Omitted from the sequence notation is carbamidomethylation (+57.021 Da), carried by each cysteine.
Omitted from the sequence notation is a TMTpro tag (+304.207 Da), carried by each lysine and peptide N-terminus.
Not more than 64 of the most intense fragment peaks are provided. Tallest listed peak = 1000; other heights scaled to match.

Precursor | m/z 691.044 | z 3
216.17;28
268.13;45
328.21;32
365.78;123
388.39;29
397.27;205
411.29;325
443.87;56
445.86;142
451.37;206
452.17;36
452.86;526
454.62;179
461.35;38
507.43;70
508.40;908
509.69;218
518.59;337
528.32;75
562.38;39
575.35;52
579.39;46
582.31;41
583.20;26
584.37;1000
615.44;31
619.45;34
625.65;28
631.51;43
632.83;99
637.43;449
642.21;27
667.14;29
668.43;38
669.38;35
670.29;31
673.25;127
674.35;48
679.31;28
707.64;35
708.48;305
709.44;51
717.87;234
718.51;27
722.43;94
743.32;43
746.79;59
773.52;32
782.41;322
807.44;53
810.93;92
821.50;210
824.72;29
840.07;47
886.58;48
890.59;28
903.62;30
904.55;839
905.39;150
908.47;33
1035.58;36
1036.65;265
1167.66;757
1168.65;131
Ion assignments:
b5++	411.29
y1+	451.37
y1+ 13C	452.17
y6++	452.86
b2+	461.35
y2+	508.40
y7++	518.59
b3+	562.38
b8-H2O++	575.35
y8++	582.31
b8++	584.37
y3-H2O+	619.45
b9++	632.83
y3+	637.43
b10-H2O++	673.25
y4+	708.48
y4+ 13C	709.44
b11++	717.87
b4+	722.43
b12-H2O++	773.52
b12++	782.41
y5+	807.44
b13++	810.93
b5+	821.50
y6-H2O+	886.58
b6-H2O+	890.59
y6+	904.55
y6+ 13C	905.39
b6+	908.47
y7+	1035.58
b7+	1036.65
b8+	1167.66
b8+ 13C	1168.65
Possible identities:
1. GVTCVSQMPVAEGK (prob. 0.99)
PTMs: only the fixed ones | Molecular formula: C76[13C]14H153N19[15N]4O27S2 | Bonds covered: 12 of 13 | Source protein: Mediator of RNA polymerase II transcription subunit 20 (MED20, Q9H944) | Protein positions: 2-15 | Stretches of unproven order: G1-V2

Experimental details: The sample is from Homo sapiens. Sample details: strain: HEK293T; material: cell lysate, soluble fraction after heating; treatment: thermal gradient 42-62 °C (PISA); fraction: 3. Proteins were proteolysed with trypsin. Instrument and fragmentation method: Orbitrap Eclipse, CID. Fragment masses are of low resolution, good to about 0.5 m/z.